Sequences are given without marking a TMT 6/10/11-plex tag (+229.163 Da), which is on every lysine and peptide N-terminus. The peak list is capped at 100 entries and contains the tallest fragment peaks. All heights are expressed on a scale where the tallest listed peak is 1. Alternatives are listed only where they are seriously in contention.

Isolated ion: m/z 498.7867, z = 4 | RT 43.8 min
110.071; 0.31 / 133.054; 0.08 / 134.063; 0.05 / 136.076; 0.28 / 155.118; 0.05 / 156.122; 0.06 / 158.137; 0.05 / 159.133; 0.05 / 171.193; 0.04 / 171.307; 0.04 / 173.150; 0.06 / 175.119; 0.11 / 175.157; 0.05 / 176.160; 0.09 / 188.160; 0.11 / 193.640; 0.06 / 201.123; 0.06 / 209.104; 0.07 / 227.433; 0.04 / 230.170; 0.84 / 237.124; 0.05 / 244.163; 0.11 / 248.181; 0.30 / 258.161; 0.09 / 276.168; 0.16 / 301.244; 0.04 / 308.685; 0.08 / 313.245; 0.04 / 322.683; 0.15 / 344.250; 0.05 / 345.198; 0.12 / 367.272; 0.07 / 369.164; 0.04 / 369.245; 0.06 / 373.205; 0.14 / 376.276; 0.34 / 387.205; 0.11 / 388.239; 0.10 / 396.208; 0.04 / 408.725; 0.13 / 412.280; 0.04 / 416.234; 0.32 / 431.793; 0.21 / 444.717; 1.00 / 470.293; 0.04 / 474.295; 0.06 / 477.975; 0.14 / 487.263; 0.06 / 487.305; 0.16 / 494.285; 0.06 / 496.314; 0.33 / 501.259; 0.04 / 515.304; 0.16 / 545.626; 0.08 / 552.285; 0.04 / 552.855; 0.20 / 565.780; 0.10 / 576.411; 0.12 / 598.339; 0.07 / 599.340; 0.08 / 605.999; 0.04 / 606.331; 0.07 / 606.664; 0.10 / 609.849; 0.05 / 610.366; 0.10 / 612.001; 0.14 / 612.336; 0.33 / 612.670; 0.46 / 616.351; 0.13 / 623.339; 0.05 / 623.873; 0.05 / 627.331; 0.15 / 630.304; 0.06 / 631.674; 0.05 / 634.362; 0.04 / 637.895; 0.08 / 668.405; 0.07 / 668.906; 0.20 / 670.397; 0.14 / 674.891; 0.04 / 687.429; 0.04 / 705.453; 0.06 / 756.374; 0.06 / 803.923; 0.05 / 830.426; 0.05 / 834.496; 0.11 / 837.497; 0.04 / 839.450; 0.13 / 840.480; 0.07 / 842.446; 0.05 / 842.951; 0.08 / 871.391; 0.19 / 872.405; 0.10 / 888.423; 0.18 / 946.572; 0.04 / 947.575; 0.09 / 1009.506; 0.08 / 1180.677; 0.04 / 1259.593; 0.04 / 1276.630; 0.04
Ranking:
1. REEEDIEEKK | 99%
Modifications: only the fixed ones
Error: +1.7 ppm
Bonds covered: 9 of 9
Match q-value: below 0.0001
Organism: Homo sapiens
Order not fixed by the main ion series: none
Annotation: y1+ (376.276), y2++ (367.272), y3++ (431.793), y4++ (496.314), y5++ (552.855), y6++ (610.366), y7++ (674.891), y9++ (803.923), b1++ (193.640), b2++ (258.161), b3++ (322.683), b4++ (387.205), b5+ (888.423), b5++ (444.717), b6++ (501.259), b7++ (565.780), b8+ (1259.593), b8++ (630.304), y4-H2O++ (487.305), b3-NH3+ (627.331), b4-NH3+ (756.374), b5-NH3+ (871.391), precursor-H2O++++ (494.285), internal EEK-H2O (598.339), internal EEK (616.351), intact tag (230.170)

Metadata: organism=Homo sapiens. FASP trypsin digestion, 6-plex TMT labelling, HPLC peptide fractionation, TiO2 phosphopeptide enrichment; nano-LC (EASY-nLC 1000) C18 gradient with formic acid/acetonitrile, Orbitrap Exploris 480, DDA top-15 HCD. Recorded for this sample: strain: HUDEP2; material: cells; mixed conditions: wild type and HBB knockout. Enzymatic digestion was performed using trypsin. Precursors were fragmented using HCD.